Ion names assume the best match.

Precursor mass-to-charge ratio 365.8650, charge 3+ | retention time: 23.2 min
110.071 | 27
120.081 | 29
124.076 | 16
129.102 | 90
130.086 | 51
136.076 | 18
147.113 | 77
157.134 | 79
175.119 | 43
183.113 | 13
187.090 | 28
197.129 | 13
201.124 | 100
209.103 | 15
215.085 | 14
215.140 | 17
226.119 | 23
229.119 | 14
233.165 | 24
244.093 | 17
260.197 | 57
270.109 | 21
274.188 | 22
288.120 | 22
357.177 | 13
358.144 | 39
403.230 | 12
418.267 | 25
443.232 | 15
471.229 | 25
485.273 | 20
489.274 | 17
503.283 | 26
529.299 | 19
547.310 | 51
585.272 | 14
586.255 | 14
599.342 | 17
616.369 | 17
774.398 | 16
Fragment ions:
ion	m/z
y1 +R	175.119
y2 +V	274.188
y3 +E	403.230
y6 +EEL	774.398
b4++	226.119
a2	157.134
imm H	110.071
ID: LAHEELEVR
Match confidence: confident, 99%
Chemical formula: C47H78N14O16
Bonds covered: 5 of 8
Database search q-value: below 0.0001
Protein: Unconventional myosin-Vb (MYO5B, Q9ULV0)
Location: 1249-1257
Species: Homo sapiens
Neutral mass: 1094.573 Da
Order not shown by the fragments: L1-H3, E5-L6

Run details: The sample under study is from Homo sapiens. Sample conditions: strain: HEK293T; material: cells; genotype: control vector; treatment: control (empty vector); extract: anti-Flag immunoprecipitation. The digest was prepared with trypsin. Acquisition details: instrument Orbitrap Fusion Lumos, fragmentation HCD.